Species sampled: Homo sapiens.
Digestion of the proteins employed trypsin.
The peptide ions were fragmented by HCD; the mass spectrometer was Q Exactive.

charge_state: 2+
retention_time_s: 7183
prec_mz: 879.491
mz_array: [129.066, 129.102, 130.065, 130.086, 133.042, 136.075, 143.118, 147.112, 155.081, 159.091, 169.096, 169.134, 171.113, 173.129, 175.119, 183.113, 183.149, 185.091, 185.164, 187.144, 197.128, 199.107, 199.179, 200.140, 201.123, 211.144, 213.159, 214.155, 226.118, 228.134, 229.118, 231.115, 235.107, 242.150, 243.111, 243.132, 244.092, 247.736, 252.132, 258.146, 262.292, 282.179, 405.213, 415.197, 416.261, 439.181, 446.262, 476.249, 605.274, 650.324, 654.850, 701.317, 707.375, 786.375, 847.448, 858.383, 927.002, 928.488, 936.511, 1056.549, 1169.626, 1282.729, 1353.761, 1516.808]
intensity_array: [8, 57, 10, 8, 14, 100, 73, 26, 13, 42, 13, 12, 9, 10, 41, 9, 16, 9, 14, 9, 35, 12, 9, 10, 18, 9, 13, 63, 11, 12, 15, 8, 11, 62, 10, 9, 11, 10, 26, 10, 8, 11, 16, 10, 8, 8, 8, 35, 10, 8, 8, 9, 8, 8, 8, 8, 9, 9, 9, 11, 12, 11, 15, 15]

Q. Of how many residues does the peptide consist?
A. 14 amino acid residues.

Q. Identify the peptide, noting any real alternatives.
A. {"(+57.02)-LAYAIIQFLHDQLR": 0.85}

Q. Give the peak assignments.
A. immonium Y = 136.075, a(1) = 143.118, a(2) = 214.155, b(2) = 242.150, y(1) = 175.119, b(4) = 476.249, b(3) = 405.213, y(11) = 1353.761, y(12) = 1516.808, y(9) = 1169.626, internal-AY = 235.107, y(8) = 1056.549, internal-DQ = 244.092, y(10) = 1282.729, y(7) = 928.488, b(1) = 171.113, y(5)-H2O = 650.324, y(3) = 416.261

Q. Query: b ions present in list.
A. b1, b2, b3 and b4.